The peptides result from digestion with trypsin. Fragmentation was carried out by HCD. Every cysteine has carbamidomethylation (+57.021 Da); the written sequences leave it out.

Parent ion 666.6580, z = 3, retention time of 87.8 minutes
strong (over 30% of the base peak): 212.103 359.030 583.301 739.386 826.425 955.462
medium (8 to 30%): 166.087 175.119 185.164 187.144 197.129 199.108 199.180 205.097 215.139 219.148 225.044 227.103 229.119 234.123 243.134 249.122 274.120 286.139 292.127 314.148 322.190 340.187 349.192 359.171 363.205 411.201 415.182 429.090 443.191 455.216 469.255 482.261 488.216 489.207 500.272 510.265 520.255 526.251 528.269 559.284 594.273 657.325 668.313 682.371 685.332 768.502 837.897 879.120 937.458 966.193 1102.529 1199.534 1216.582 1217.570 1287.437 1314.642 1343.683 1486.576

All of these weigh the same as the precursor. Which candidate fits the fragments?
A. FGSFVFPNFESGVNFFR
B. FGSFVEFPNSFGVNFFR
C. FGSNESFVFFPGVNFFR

FGSFVFPNFESGVNFFR, candidate A. Matches (b and y ions) = 14 for A, 8 for B and 8 for C.

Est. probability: 99%
Identified fragments: 175.12 y1, 205.10 b2, 212.10 int. PN, 274.12 b3-H2O, 292.13 b3, 322.19 y2, 359.17 int. FPN, 469.26 y3, 488.22 int. PNFE, 520.26 b5-H2O, 583.30 y4, 657.33 y11++, 682.37 y5, 685.33 b6, 739.39 y6, 826.43 y7, 937.46 y8-H2O, 955.46 y8, 1102.53 y9, 1199.53 y10-NH3, 1216.58 y10